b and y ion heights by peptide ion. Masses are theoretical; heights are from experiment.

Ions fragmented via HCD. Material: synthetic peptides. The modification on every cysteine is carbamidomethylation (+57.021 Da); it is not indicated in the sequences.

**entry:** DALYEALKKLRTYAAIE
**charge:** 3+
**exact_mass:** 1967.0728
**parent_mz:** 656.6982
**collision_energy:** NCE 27
148.060 [4375] y1
187.071 [729] b2
261.145 [1250] y2
300.155 [625] b3
463.219 [104] b4
651.382 [104] b11²⁺
688.917 [104] y12²⁺
753.438 [312] y13²⁺
783.438 [104] b13²⁺
818.956 [938] b14²⁺
834.970 [1459] y14²⁺
854.475 [10000] b15²⁺
891.512 [938] y15²⁺
911.017 [6040] b16²⁺

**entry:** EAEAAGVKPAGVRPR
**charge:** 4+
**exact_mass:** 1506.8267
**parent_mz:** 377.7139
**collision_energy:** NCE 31
175.119 [200] y1
201.087 [1100] b2
272.172 [500] y2
292.685 [100] y5²⁺
294.187 [300] y8³⁺
327.210 [100] y9³⁺
328.204 [400] y6²⁺
346.217 [2700] y10³⁺
369.896 [4299] y11³⁺
376.730 [10000] y7²⁺
393.575 [2000] y12³⁺
428.273 [200] y3
436.590 [500] y13³⁺
440.777 [5698] y8²⁺
490.312 [1000] y9²⁺
518.822 [4500] y10²⁺
554.341 [2100] y11²⁺
584.363 [300] y5
589.859 [800] y12²⁺
655.400 [400] y6
752.453 [2000] y7
880.548 [100] y8

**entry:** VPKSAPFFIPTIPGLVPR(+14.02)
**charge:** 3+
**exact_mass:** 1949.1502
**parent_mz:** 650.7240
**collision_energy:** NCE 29
197.128 [100] b2
286.187 [200] y2
326.711 [2700] y6²⁺
364.211 [200] b7²⁺
383.253 [300] y7²⁺
385.256 [200] y3
437.745 [800] b8²⁺
482.303 [1600] y9²⁺
483.293 [300] b5
494.287 [400] b9²⁺
498.340 [200] y4
538.845 [100] y10²⁺
555.361 [800] y5
593.337 [200] b11²⁺
652.414 [10000] y6
727.414 [500] b7
765.498 [400] y7
866.546 [600] y8
874.482 [2600] b8
963.599 [4800] y9
987.566 [2900] b9
1185.667 [400] b11
1298.751 [400] b12

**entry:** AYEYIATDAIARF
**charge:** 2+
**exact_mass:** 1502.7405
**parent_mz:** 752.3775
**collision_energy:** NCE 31
235.108 [5400] b2
322.187 [300] y2
364.150 [5098] b3
393.224 [800] y3
506.309 [500] y4
527.214 [1700] b4
577.346 [2300] y5
640.298 [600] b5
692.373 [1600] y6
793.420 [3799] y7
864.457 [10000] y8
977.541 [4099] y9
1140.605 [3000] y10
1269.647 [1200] y11

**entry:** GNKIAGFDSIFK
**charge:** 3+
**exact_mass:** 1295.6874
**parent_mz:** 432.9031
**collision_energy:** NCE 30
147.113 [2200] y1
204.136 [200] y3²⁺
242.648 [100] b5²⁺
247.652 [200] y4²⁺
294.181 [7700] y2
300.167 [6099] b3
305.166 [500] y5²⁺
378.700 [400] y6²⁺
402.206 [200] b8²⁺
407.265 [1500] y3
413.251 [7100] b4
484.288 [1200] b5
494.297 [4399] y4
541.309 [1500] b6
609.324 [7202] y5
688.378 [500] b7
756.393 [1801] y6
813.414 [10000] y7
884.451 [3101] y8
890.437 [200] b9
997.535 [400] y9

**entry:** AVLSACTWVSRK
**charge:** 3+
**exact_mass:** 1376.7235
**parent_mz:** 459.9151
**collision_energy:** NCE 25
147.113 [500] y1
171.113 [1500] b2
284.197 [200] b3
390.246 [300] y3
468.740 [400] y7²⁺
489.314 [300] y4
504.258 [1100] y8²⁺
547.774 [3301] y9²⁺
604.316 [10000] y10²⁺
653.850 [300] y11²⁺
675.394 [400] y5
776.441 [400] y6
936.472 [200] y7
1007.509 [200] y8

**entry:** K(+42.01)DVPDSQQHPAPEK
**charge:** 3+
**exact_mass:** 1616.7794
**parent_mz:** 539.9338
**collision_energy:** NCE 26
147.113 [300] y1
286.140 [2500] b2
339.682 [100] y6²⁺
373.208 [700] y3
385.208 [2500] b3
511.257 [1000] y9²⁺
539.252 [400] b9²⁺
541.298 [1200] y5
568.770 [400] y10²⁺
597.288 [200] b5
617.297 [10000] y11²⁺
623.297 [300] b11²⁺
666.831 [3000] y12²⁺
678.357 [300] y6
724.344 [900] y13²⁺
736.344 [300] b13²⁺
806.416 [100] y7
1021.506 [100] y9
1136.533 [100] y10

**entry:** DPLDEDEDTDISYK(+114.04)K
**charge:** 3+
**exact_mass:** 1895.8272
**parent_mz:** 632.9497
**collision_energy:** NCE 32
147.113 [500] y1
213.087 [1600] b2
320.177 [200] y4²⁺
326.171 [1700] b3
376.719 [200] y5²⁺
389.251 [3301] y2
441.198 [2100] b4
552.314 [2900] y3
570.241 [2000] b5
639.346 [10000] y4
685.268 [2000] b6
752.430 [2500] y5
786.339 [300] y12²⁺
814.310 [2300] b7
867.457 [1801] y6
929.337 [2100] b8
968.505 [500] y7
1030.385 [700] b9
1083.532 [500] y8
1145.412 [1700] b10
1212.574 [100] y9
1327.601 [200] y10

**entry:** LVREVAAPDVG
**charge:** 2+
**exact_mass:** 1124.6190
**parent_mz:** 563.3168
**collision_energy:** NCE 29
175.108 [1600] y2
213.160 [100] b2
290.135 [200] y3
369.261 [200] b3
370.227 [200] b7²⁺
387.187 [4199] y4
418.753 [300] b8²⁺
458.225 [600] y5
476.267 [1300] b9²⁺
498.303 [200] b4
525.801 [200] b10²⁺
597.372 [600] b5
668.409 [1899] b6
739.446 [10000] b7
913.474 [200] y9
951.526 [7300] b9

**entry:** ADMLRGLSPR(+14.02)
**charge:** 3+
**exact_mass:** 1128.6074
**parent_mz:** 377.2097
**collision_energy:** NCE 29
187.071 [900] b2
189.135 [2600] y1
286.187 [500] y2
350.217 [800] y6²⁺
406.759 [3101] y7²⁺
472.279 [10000] y8²⁺
486.303 [200] y4
529.792 [9702] y9²⁺
543.325 [1400] y5

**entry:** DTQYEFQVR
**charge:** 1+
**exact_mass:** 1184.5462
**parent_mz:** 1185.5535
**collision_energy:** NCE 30
175.119 [3999] y1
217.082 [300] b2
274.187 [600] y2
345.140 [1500] b3
402.246 [400] y3
508.204 [1600] b4
549.314 [3701] y4
637.246 [1700] b5
784.315 [1000] b6
841.420 [400] y6
912.373 [500] b7
969.479 [400] y7
1011.442 [400] b8
1070.526 [10000] y8

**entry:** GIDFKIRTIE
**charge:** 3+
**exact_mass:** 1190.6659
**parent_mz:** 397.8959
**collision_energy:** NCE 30
148.060 [2400] y1
171.113 [600] b2
261.145 [600] y2
286.140 [800] b3
415.748 [300] b7²⁺
453.774 [7002] y7²⁺
466.272 [1400] b8²⁺
511.287 [1200] y8²⁺
518.293 [3601] y4
561.303 [700] b5
631.377 [10000] y5
759.472 [4500] y6
906.541 [1100] y7
931.536 [500] b8